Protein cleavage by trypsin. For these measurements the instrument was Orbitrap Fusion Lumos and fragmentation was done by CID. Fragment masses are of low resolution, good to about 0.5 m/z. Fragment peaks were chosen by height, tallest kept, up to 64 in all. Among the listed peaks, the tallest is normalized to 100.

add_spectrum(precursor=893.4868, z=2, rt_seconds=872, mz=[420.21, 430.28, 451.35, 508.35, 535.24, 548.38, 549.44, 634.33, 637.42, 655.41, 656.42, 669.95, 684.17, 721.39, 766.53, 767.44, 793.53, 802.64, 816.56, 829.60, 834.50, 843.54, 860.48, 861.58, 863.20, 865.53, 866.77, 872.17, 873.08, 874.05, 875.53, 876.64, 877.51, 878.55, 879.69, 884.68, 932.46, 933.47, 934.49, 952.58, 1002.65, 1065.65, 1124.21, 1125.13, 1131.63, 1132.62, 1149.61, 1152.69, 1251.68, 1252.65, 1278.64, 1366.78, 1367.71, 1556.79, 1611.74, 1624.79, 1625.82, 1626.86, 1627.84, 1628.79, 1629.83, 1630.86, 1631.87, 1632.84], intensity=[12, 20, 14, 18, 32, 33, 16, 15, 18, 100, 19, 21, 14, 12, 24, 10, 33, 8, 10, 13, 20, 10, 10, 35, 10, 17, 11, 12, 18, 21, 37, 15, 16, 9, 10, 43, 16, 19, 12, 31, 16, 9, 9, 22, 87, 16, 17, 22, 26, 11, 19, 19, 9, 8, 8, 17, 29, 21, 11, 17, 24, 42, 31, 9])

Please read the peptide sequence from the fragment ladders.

A neutral mass of 1784.959 Da follows from the precursor at m/z 893.4868 with charge 2+.

y ions: C-terminus first, starting mass water plus a proton (19.018):
y1 451.35: +432.33 = K(+304.21)
y2 508.35: +57.00 = G
y3 637.42: +129.07 = E
y4 766.53: +129.11 = E
y5 865.53: +99.00 = V
y6 952.58: +87.05 = S
y7 1065.65: +113.07 = L/I
y8 1152.69: +87.04 = S
y9 1251.68: +98.99 = V
y10 1366.78: +115.10 = D
From the last y ion to the whole peptide (MH+): 419.19 = D with the terminal +304.21

Start at 1.007 (a proton) and follow the b series from the N-terminus:
b1 420.21: +419.20 = D with the terminal +304.21
b2 535.24: +115.03 = D
b3 634.33: +99.09 = V
b4 721.39: +87.06 = S
b5 834.50: +113.11 = L/I
b? 1149.61: +315.11 = a gap (could be E + W, in either order)
b? 1278.64: +129.03 = E
How far from the last b ion to MH+ minus water? 489.32 = a gap (could be G + K(+304.21), in either order)

The matching sequence is [+304.2071]-DDVSISVEEGK[+304.2071], which has a calculated mass of 1784.965 Da. Caveat: nothing in these steps tells L from I.

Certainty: very high
Peak assignments: b1 at 420.21 | y1 at 451.35 | y2 at 508.35 | b2 at 535.24 | b3 at 634.33 | y3 at 637.42 | y10++ at 684.17 | b4 at 721.39 | y4 at 766.53 | y4 13C at 767.44 | b5-H2O at 816.56 | b5 at 834.50 | y5 at 865.53 | precursor-H2O++ at 884.68 | y6 at 952.58 | b7-H2O at 1002.65 | y7 at 1065.65 | b8-H2O at 1131.63 | b8-H2O 13C at 1132.62 | b8 at 1149.61 | y8 at 1152.69 | y9 at 1251.68 | y9 13C at 1252.65 | b9 at 1278.64 | y10 at 1366.78 | y10 13C at 1367.71